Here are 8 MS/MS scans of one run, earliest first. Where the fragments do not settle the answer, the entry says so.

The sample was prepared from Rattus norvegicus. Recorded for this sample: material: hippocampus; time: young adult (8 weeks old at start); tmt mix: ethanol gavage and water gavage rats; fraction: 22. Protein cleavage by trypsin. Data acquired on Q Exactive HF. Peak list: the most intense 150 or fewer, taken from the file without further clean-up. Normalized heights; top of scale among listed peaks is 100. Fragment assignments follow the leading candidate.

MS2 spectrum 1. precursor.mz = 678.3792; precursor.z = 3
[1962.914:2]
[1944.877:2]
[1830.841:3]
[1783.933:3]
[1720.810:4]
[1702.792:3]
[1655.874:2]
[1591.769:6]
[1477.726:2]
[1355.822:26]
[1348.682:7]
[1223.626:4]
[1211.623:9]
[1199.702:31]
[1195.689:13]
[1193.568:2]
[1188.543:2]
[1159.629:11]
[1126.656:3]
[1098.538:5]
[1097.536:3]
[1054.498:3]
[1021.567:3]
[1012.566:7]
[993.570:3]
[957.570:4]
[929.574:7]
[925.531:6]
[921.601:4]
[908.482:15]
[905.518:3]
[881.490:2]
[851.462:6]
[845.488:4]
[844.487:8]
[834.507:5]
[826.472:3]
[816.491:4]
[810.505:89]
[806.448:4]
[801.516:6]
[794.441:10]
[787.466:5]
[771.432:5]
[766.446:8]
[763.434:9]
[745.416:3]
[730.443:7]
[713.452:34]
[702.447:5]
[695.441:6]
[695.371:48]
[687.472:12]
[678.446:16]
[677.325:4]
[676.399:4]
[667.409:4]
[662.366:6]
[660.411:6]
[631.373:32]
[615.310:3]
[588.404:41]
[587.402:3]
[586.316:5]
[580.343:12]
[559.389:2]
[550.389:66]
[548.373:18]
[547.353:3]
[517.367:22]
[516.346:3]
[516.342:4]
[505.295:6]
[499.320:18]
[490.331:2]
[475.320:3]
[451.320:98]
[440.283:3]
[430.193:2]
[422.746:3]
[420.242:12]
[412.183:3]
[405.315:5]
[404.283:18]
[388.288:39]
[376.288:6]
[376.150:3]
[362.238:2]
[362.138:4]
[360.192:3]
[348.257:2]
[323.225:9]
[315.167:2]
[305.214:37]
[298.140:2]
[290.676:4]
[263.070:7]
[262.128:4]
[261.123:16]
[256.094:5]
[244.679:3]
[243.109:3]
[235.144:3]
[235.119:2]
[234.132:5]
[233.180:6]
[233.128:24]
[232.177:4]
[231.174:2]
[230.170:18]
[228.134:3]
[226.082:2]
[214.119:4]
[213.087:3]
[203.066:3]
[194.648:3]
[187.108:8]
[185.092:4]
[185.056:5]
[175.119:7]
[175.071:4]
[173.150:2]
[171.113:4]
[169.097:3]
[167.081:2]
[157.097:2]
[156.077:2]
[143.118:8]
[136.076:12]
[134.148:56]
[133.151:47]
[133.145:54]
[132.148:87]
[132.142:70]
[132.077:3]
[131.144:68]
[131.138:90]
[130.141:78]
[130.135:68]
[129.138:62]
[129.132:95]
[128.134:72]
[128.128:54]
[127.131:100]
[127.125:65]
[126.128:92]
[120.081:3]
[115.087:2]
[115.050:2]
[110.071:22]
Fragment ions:
126.128 reporter ion
127.125 reporter ion
127.131 reporter ion
128.128 reporter ion
128.134 reporter ion
129.132 reporter ion
129.138 reporter ion
130.135 reporter ion
130.141 reporter ion
131.138 reporter ion
131.144 reporter ion
132.142 reporter ion
132.148 reporter ion
133.145 reporter ion
133.151 reporter ion
134.148 reporter ion
136.076 imm Y
214.119 int(VGG)
228.134 int(GGL)
290.676 b2++
305.214 intact tag
315.167 int(GGLS)
360.192 int(PYV)
362.138 int(M[+15.9949]DV)
376.150 int(DPY)
405.315 a1+
451.320 y1+
516.346 b2-CH4SO+
550.389 y2+
580.343 b2+
631.373 b3-CH4SO+
695.371 b3+
695.441 y3-H2O+
713.452 y3+
730.443 b4-CH4SO+
766.446 a4+
787.466 b5-CH4SO+
794.441 b4+
810.505 y4+
844.487 b6-CH4SO+
845.488 b6-CH4SO+ M+1
851.462 b5+
908.482 b6+
925.531 y5+
957.570 b7-CH4SO+
993.570 a7+
1012.566 y6+
1021.567 b7+
1159.629 b9-CH4SO+
1223.626 b9+
Matches: {"K[+304.2071]M[+15.9949]DVGGLSDPYVK[+304.2071]": "99%"}
Matched intensity: 72%
Order taken from the database: K1-M2

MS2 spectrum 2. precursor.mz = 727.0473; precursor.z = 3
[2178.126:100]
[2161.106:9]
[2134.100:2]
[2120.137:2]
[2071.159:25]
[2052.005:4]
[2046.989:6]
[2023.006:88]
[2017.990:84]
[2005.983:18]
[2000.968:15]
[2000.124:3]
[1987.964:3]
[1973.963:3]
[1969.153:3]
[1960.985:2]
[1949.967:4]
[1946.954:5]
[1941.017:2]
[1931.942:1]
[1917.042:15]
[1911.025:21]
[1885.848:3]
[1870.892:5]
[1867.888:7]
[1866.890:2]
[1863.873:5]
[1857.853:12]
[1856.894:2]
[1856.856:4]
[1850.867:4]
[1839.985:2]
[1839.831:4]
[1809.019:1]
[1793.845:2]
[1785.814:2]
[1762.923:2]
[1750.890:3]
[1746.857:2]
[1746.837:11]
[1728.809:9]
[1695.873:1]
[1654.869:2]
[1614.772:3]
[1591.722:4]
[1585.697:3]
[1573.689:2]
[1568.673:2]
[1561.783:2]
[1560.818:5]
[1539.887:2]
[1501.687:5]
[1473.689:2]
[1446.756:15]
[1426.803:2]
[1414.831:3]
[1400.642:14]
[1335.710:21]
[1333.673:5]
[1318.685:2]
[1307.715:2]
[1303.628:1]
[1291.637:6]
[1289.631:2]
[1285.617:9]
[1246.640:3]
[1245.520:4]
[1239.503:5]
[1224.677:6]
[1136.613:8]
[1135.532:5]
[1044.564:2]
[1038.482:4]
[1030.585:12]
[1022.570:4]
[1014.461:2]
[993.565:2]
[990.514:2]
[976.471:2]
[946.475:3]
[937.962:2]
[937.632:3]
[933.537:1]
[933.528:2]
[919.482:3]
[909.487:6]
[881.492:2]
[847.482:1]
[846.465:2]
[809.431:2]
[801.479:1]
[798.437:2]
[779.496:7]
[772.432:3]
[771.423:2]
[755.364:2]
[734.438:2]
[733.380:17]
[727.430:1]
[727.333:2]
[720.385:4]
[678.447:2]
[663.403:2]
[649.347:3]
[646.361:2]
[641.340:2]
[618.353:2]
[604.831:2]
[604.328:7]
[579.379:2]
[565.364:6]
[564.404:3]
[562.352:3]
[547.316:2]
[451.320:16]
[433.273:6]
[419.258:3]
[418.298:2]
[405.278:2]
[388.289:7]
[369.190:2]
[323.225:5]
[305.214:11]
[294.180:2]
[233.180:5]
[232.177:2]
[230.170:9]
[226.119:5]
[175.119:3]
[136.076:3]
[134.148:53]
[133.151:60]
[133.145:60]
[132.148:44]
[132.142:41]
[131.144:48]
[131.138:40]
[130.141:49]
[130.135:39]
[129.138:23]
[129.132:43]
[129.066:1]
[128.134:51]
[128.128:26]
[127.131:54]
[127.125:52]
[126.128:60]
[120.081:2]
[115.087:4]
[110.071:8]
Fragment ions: none made
Matches: unidentified

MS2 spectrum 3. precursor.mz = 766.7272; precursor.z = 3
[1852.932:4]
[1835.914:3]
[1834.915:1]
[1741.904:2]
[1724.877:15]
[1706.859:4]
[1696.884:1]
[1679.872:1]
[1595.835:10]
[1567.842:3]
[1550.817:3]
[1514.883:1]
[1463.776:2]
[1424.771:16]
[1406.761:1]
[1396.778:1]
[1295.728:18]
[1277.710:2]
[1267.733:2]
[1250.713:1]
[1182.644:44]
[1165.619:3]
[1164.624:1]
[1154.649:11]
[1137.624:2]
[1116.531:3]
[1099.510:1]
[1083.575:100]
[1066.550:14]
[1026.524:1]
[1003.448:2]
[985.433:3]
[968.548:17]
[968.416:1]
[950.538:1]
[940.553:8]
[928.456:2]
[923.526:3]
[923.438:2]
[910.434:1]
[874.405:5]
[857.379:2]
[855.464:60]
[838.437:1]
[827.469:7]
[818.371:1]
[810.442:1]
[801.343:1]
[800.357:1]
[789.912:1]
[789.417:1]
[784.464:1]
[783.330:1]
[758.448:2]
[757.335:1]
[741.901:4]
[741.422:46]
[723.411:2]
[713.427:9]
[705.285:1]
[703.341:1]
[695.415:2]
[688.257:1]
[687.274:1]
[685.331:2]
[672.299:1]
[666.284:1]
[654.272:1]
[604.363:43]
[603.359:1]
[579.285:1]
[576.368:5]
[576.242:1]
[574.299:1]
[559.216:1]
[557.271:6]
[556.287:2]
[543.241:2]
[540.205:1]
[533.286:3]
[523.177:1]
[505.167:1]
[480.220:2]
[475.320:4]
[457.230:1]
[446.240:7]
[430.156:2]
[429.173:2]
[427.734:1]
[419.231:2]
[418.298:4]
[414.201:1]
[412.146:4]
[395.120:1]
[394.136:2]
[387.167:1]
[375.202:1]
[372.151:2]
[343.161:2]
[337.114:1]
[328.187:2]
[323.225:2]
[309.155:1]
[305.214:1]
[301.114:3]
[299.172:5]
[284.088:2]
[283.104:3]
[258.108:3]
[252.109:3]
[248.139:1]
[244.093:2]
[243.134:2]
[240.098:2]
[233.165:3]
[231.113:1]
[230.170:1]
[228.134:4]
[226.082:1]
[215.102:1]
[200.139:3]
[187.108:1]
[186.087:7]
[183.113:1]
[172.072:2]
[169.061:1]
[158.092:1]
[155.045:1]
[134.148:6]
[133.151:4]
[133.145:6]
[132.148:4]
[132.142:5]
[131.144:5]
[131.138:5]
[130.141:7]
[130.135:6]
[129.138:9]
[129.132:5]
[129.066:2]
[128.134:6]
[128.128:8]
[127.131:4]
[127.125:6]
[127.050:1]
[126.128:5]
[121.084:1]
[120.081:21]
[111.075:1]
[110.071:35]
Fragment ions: none made
Matches: unassigned

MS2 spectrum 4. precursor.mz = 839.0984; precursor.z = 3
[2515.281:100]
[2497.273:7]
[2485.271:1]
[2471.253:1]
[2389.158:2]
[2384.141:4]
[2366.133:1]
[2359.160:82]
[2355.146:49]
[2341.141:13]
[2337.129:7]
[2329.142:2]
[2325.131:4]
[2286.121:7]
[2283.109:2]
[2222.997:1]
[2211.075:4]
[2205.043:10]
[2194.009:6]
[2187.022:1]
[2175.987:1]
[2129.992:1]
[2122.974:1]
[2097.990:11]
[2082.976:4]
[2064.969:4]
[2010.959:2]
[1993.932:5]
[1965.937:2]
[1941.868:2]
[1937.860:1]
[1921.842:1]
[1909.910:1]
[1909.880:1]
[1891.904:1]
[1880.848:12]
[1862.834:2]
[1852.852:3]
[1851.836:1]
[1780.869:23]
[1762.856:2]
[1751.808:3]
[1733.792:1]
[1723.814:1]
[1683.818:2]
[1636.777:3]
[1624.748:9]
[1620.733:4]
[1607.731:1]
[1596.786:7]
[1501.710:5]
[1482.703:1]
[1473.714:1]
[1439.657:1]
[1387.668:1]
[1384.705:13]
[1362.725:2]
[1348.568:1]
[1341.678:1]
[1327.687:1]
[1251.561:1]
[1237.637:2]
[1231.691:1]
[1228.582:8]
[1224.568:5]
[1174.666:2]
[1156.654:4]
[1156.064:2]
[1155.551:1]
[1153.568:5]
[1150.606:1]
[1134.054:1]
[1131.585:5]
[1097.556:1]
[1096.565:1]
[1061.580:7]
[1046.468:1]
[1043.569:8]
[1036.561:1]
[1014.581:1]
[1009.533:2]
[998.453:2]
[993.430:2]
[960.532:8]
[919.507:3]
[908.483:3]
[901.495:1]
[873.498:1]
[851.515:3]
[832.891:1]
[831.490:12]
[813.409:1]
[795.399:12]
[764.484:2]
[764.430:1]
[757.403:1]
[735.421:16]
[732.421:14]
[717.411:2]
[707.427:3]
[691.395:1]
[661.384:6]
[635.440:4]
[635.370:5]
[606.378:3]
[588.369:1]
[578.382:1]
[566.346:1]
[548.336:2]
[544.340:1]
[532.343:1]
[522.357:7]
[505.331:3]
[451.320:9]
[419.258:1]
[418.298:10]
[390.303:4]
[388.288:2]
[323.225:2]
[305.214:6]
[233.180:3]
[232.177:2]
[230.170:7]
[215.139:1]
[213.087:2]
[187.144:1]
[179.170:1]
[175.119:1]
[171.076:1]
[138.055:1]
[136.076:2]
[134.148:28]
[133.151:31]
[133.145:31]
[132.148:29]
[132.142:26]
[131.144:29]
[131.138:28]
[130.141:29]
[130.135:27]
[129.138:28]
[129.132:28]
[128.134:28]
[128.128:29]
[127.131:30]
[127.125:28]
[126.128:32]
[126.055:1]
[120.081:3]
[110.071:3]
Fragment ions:
120.081 imm F
126.128 reporter ion
127.125 reporter ion
127.131 reporter ion
128.128 reporter ion
128.134 reporter ion
129.132 reporter ion
129.138 reporter ion
130.135 reporter ion
130.141 reporter ion
131.138 reporter ion
131.144 reporter ion
132.142 reporter ion
132.148 reporter ion
133.145 reporter ion
133.151 reporter ion
134.148 reporter ion
136.076 imm Y
305.214 intact tag
390.303 a1+
418.298 b1+
451.320 y1+
505.331 b2+
522.357 y2+
578.382 a3+
588.369 b3-H2O+
606.378 b3+
635.440 y3+
707.427 a4+
717.411 b4-H2O+
735.421 b4+
764.484 y4+
851.515 y5+
901.495 b6-H2O+
919.507 b6+
1014.581 y6+
1153.568 b8+
1362.725 y9+
1387.668 b10+
1473.714 a11+
1482.703 y10-NH3+
1501.710 b11+
1596.786 y11+
1683.818 y12+
1723.814 a13+
1733.792 b13-H2O+
1751.808 b13+
1762.856 y13-H2O+
1780.869 y13+
1852.852 a14+
1862.834 b14-H2O+
1880.848 b14+
1891.904 y14-H2O+
1909.910 y14+
1965.937 a15+
1993.932 b15+
2010.959 y15+
2064.969 b16+
2097.990 y16+
2515.281 prec+
Matches: {"[+304.2071]-LSTEPSPDFSNYSEIAK[+304.2071] and a sodium ion in place of a proton (+21.982 Da), position not fixed by the fragments": "90%"}
Protein match: Reticulon-4 (Rtn4, Q9JK11)
Residues: 684-700

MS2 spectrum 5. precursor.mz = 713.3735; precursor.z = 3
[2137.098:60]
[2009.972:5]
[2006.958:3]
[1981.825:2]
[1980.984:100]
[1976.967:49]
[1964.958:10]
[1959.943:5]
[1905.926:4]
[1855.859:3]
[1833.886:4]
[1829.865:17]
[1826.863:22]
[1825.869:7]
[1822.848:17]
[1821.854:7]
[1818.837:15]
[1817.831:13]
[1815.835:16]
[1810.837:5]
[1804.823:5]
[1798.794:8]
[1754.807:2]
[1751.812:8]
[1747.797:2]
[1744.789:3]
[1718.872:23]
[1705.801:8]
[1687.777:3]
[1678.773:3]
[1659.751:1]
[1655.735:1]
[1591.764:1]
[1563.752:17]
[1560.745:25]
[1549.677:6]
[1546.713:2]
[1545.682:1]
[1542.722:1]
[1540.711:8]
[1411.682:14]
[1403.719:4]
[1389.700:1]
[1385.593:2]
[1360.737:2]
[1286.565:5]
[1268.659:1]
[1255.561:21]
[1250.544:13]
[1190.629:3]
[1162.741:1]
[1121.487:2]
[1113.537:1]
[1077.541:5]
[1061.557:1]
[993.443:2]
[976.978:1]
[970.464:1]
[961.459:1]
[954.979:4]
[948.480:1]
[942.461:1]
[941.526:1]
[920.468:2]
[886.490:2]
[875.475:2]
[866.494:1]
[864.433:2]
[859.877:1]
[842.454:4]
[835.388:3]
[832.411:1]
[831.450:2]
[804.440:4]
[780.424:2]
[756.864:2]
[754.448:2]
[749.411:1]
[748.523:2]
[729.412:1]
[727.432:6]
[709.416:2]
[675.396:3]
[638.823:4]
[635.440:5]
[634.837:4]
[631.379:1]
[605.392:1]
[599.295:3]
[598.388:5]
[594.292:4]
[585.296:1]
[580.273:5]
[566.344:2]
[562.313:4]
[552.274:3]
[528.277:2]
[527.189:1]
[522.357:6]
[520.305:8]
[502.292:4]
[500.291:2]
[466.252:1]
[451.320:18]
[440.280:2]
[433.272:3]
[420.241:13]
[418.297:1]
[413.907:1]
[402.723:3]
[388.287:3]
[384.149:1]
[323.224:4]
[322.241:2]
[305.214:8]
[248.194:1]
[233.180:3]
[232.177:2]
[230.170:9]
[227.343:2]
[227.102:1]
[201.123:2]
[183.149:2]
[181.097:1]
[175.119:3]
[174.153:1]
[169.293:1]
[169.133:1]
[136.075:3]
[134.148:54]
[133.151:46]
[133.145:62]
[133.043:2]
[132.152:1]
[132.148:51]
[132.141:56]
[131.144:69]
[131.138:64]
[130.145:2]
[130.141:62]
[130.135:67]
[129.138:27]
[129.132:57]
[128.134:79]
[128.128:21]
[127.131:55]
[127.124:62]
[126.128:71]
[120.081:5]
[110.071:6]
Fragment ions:
120.081 imm F
126.128 reporter ion
127.124 reporter ion
127.131 reporter ion
128.128 reporter ion
128.134 reporter ion
129.132 reporter ion
129.138 reporter ion
130.135 reporter ion
130.141 reporter ion
130.145 reporter ion
131.138 reporter ion
131.144 reporter ion
132.141 reporter ion
132.148 reporter ion
132.152 reporter ion
133.043 imm C(cam)
133.145 reporter ion
133.151 reporter ion
134.148 reporter ion
305.214 intact tag
420.241 b1+
451.320 y1+
552.274 a2+
580.273 b2+
598.388 y2+
709.416 y3-H2O+
727.432 y3+
835.388 b5+
864.433 y4+
948.480 b6+
1061.557 b7+
1077.541 y6+
1190.629 y7+
1360.737 y9+
1411.682 b10+
1540.711 b11+
1687.777 b12+
1718.872 y12+
Matches: {"[+304.2071]-DC[+57.0215]PTGILNVDEFK[+304.2071], carrying a sodium ion in place of a proton (+21.982 Da) at an undetermined site": "90%"}

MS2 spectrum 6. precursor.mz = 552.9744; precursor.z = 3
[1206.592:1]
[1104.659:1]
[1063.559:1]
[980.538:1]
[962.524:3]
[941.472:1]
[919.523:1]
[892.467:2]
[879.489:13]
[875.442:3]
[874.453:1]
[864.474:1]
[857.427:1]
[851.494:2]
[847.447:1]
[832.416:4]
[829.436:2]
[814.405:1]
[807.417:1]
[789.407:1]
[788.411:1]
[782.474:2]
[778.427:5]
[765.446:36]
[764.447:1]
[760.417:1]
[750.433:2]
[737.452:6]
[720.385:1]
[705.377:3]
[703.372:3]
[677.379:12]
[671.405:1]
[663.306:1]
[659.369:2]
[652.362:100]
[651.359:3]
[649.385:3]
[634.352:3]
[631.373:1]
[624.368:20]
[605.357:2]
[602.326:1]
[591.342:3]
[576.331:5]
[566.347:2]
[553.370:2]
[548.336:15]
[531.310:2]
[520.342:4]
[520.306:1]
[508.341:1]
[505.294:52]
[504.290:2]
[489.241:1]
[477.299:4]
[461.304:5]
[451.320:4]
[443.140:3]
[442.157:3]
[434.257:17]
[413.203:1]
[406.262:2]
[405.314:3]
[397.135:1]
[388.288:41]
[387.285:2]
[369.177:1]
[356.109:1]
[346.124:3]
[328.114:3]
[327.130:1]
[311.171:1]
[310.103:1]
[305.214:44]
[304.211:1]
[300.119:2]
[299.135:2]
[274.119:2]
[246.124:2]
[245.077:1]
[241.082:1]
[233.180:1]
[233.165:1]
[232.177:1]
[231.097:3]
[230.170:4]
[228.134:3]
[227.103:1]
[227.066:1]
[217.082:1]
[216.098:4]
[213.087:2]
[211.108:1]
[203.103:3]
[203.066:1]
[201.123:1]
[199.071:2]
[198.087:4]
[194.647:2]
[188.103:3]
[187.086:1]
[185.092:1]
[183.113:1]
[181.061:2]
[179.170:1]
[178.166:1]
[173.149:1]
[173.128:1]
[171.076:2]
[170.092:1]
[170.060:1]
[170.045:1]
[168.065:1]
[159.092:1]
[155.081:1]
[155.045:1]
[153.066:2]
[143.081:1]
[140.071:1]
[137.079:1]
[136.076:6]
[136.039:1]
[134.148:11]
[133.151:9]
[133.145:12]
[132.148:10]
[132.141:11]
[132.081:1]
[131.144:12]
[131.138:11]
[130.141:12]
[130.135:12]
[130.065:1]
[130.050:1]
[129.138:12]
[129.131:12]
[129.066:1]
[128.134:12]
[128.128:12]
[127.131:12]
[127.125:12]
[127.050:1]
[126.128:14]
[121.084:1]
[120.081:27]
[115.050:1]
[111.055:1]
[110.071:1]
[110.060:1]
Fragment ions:
120.081 imm F
121.084 imm F M+1
126.128 reporter ion
127.125 reporter ion
127.131 reporter ion
128.128 reporter ion
128.134 reporter ion
129.131 reporter ion
129.138 reporter ion
130.135 reporter ion
130.141 reporter ion
131.138 reporter ion
131.144 reporter ion
132.141 reporter ion
132.148 reporter ion
133.145 reporter ion
133.151 reporter ion
134.148 reporter ion
188.103 int(NT-CO)
198.087 int(NT-H2O)
199.071 int(ED[-18.0106]-CO)
203.103 int(TE-CO)
213.087 int(TE-H2O)
216.098 int(NT)
227.066 int(ED[-18.0106])
228.134 int(LN)
231.097 int(TE)
305.214 intact tag
310.103 int(TED[-18.0106]-H2O)
328.114 int(TED[-18.0106])
406.262 a1+
434.257 b1+
442.157 int(NTED[-18.0106])
451.320 y1+
477.299 a2+
505.294 b2+
531.310 y2-NH3+
548.336 y2+
624.368 a3+
634.352 b3-H2O+
652.362 b3+
659.369 y3-H2O+
677.379 y3+
737.452 a4+
760.417 y4-H2O+
765.446 b4+
778.427 y4+
851.494 a5+
874.453 y5-H2O+
875.442 y5-NH3+
879.489 b5+
892.467 y5+
962.524 b6-H2O+
980.538 b6+
1206.592 b8+
Matches: {"[+304.2071]-EAFLNTED[-18.0106]K[+304.2071]": "85%"}
Matched intensity: 77%
Order taken from the database: none

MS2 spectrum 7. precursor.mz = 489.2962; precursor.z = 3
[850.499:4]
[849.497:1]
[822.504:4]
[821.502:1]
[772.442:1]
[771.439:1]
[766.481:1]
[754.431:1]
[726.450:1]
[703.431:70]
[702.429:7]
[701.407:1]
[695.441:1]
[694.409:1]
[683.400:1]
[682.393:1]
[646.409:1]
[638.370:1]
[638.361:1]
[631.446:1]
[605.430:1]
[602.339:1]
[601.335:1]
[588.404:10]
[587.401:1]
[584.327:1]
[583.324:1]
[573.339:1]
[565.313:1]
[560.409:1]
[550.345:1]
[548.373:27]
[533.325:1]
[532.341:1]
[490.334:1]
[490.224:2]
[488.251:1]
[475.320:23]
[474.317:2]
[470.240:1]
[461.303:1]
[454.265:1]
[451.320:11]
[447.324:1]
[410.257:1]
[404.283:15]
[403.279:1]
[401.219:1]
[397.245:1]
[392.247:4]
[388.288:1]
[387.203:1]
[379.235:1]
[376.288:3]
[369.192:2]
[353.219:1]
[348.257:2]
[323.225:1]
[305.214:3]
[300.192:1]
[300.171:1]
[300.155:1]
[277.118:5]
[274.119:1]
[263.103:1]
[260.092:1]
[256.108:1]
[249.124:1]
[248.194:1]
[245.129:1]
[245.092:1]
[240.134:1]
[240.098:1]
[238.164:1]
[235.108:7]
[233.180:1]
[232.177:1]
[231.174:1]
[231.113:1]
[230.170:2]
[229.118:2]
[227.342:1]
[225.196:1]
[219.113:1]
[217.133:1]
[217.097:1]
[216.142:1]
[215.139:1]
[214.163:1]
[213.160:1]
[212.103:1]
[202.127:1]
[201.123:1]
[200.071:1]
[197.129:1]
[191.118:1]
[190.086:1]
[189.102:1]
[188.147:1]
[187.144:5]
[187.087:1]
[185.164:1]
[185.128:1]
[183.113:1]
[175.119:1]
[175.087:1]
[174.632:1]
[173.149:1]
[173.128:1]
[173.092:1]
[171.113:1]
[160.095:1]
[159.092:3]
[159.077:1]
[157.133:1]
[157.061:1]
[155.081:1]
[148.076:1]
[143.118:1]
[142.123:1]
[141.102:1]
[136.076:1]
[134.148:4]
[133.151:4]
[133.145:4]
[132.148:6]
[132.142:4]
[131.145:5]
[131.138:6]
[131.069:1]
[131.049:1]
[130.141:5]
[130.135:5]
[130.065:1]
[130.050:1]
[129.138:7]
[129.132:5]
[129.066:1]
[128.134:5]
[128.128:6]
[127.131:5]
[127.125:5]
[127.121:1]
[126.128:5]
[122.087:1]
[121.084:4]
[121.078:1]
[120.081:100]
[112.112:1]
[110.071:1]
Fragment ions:
120.081 imm F
121.084 imm F M+1
122.087 imm F M+2
126.128 reporter ion
127.121 reporter ion
127.125 reporter ion
127.131 reporter ion
128.128 reporter ion
128.134 reporter ion
129.132 reporter ion
129.138 reporter ion
130.135 reporter ion
130.141 reporter ion
131.138 reporter ion
131.145 reporter ion
132.142 reporter ion
132.148 reporter ion
133.145 reporter ion
133.151 reporter ion
134.148 reporter ion
143.118 int(VA-CO)
159.092 imm W
160.095 imm W M+1
171.113 int(VA)
173.128 int(SL-CO)
183.113 int(SL-H2O)
185.164 int(LV-CO)
187.144 a2+
188.147 a2+ M+1
191.118 int(AF-CO)
197.129 b2-H2O+
201.123 int(SL)
202.127 int(SL) M+1
213.160 int(LV)
215.139 b2+
216.142 b2+ M+1
217.133 int(FP-CO)
219.113 int(AF)
245.129 int(FP)
256.108 int(WS-H2O)
274.119 int(WS)
300.171 int(LW)
300.192 int(SLV)
305.214 intact tag
369.192 int(LWS-H2O)
387.203 int(LWS)
401.219 b3+
451.320 y1+
470.240 b4-H2O+
533.325 y7++
548.373 y2+
573.339 a5+
583.324 b5-H2O+
601.335 b5+
682.393 b6-H2O+
695.441 y3+
766.481 y4+
771.439 b7+
Matches: {"TLWSLVAFPK[+304.2071]": "35%"}

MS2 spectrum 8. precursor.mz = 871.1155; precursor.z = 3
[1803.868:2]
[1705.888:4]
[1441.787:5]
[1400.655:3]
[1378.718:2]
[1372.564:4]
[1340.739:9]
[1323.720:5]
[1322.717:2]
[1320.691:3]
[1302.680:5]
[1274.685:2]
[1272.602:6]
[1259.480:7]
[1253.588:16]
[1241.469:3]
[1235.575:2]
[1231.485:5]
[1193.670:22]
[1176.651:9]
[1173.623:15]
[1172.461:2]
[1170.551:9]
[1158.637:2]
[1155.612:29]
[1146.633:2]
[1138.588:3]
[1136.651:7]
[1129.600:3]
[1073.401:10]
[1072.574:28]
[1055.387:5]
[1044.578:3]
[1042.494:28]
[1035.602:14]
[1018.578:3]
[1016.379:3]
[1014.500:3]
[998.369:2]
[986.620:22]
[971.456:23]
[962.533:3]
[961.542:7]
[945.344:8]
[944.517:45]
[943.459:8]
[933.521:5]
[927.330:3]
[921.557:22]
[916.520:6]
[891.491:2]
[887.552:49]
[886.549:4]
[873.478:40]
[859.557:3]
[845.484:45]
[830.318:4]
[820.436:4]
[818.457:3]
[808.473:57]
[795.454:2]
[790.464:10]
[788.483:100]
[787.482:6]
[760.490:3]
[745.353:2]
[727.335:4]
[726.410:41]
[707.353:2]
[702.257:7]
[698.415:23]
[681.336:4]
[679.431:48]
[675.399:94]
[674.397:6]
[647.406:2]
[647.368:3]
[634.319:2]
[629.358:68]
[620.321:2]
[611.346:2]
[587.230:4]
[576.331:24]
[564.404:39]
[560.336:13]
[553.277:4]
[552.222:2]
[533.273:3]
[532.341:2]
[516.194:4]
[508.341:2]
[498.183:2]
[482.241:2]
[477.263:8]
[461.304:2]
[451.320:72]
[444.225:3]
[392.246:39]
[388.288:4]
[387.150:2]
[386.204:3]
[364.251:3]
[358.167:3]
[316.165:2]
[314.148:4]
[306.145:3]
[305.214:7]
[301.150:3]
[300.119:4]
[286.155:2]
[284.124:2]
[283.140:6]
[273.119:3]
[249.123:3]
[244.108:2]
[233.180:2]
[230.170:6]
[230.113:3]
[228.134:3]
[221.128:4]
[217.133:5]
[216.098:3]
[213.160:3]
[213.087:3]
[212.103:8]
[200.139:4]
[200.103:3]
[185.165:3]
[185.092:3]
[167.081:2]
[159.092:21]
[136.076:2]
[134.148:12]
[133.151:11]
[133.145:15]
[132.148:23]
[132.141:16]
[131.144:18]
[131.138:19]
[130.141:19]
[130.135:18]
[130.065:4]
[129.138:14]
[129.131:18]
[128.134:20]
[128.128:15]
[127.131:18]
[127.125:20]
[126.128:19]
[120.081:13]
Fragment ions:
120.081 imm F
126.128 reporter ion
127.125 reporter ion
127.131 reporter ion
128.128 reporter ion
128.134 reporter ion
129.131 reporter ion
129.138 reporter ion
130.135 reporter ion
130.141 reporter ion
131.138 reporter ion
131.144 reporter ion
132.141 reporter ion
132.148 reporter ion
133.145 reporter ion
133.151 reporter ion
134.148 reporter ion
200.103 int(AQ)
200.139 int(NL-CO)
212.103 int(QT-H2O)
216.098 int(TN)
221.128 int(TF-CO)
228.134 int(NL)
230.113 int(QT)
249.123 int(TF)
273.119 int(GTN)
283.140 int(AQT-H2O)
301.150 int(AQT)
305.214 intact tag
306.145 int(TFG)
316.165 int(PFA)
364.251 a1+
386.204 int(GTNL)
392.246 b1+
444.225 int(PFAQ)
451.320 y1+
461.304 a2+
532.341 a3+
560.336 b3+
564.404 y2+
629.358 b4-H3PO4+
679.431 y3+
726.410 b5-H3PO4+
727.335 b4+
790.464 y4-H2O+
808.473 y4+
873.478 b6-H3PO4+
921.557 y5+
943.459 a6+
944.517 b7-H3PO4+
971.456 b6+
1014.500 a7+
1018.578 y6-NH3+
1035.602 y6+
1042.494 b7+
1072.574 b8-H3PO4+
1136.651 y7+
1170.551 b8+
1173.623 b9-H3PO4+
1176.651 y8-NH3+
1193.670 y8+
1253.588 b9-H2O+
1320.691 b10-H3PO4+
1322.717 y9-H2O+
1323.720 y9-NH3+
1340.739 y9+
1400.655 b10-H2O+
1441.787 y10+
1705.888 b14-H3PO4+
1803.868 b14+
Matches: {"[+304.2071]-SPAS[+79.9663]PFAQTFGTNLEDIK[+304.2071]": "98%"}
Matched intensity: 62%
Protein match: Microtubule-associated protein 2 (Map2, P15146)
Residues: 221-238
Order taken from the database: P2-A3, P5-F6